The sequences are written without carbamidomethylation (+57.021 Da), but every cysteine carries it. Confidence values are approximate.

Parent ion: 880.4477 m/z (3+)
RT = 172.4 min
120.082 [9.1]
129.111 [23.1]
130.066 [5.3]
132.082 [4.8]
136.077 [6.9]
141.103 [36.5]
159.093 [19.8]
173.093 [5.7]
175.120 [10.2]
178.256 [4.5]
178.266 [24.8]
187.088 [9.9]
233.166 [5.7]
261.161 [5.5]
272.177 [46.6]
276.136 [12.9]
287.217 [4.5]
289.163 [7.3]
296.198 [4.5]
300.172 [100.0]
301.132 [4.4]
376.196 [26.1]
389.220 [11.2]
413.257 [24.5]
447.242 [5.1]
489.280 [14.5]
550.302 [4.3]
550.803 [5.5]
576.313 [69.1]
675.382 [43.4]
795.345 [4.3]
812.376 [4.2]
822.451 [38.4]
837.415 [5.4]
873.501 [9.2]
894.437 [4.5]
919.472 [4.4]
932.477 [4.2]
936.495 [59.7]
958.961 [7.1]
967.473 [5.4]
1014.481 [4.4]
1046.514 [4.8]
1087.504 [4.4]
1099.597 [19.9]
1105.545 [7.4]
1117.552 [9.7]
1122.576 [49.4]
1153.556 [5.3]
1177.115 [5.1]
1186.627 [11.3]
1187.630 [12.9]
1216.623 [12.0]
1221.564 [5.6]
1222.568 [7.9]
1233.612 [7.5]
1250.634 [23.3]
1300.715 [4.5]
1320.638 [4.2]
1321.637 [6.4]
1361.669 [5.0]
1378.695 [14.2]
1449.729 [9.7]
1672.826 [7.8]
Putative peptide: IWLFQFNGSPAQQWNFVSLSNR (high, 99%)
Molecular formula: C124H175N33O32
Intensity explained: 70%
Bonds covered: 14 of 21
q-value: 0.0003
Source protein: Hypothetical conserved protein (RHE_PA00136, Q2K2M2)
Residues: 119-140
Measured neutral mass: 2638.321 Da
Residues the ladder does not order: I1-W2, F4-P10
Peak assignments: 300.172 [b(2)+]; 576.313 [y(5)+]; 936.495 [y(8)+]; 1122.576 [y(9)+]; 272.177 [a(2)+]; 675.382 [y(6)+]; 822.451 [y(7)+]; 376.196 [y(3)+]; 413.257 [b(3)+]; 1250.634 [y(10)+]; 159.093 [immonium W]; 489.280 [y(4)+]; 1378.695 [y(11)+]; 276.136 [FQ internal]; 389.220 [LFQ internal]; 175.120 [y(1)+]; 1449.729 [y(12)+]; 120.082 [immonium F]; 1672.826 [y(15)-H2O+]; 1233.612 [y(10)-NH3+]; 1105.545 [y(9)-NH3+]; 289.163 [y(2)+]; 233.166 [LF-CO internal]; 261.161 [LF internal]; 967.473 [y(17)-H2O++]; 837.415 [y(15)-NH3++]; 447.242 [WLF internal]; 1361.669 [y(11)-NH3+]; 894.437 [y(16)-NH3++]; 301.132 [WN internal]; 919.472 [y(8)-NH3+]; 932.477 [b(7)-NH3+]

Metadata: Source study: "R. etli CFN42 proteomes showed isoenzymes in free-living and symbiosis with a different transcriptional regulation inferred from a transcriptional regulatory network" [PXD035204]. The biological source of the sample is Rhizobium etli CFN 42. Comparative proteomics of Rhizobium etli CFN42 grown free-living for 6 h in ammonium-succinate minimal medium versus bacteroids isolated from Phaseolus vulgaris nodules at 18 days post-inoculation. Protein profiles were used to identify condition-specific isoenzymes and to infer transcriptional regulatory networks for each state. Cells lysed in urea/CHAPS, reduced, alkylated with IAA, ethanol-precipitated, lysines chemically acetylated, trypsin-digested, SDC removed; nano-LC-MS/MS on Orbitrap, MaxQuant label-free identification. Conditions of this sample: strain: CFN42; material: bacteroids from root nodules; setting: symbiosis with Phaseolus vulgaris; time: 18 days post-inoculation. Digested with trypsin. Instrument: LTQ; fragmentation: HCD.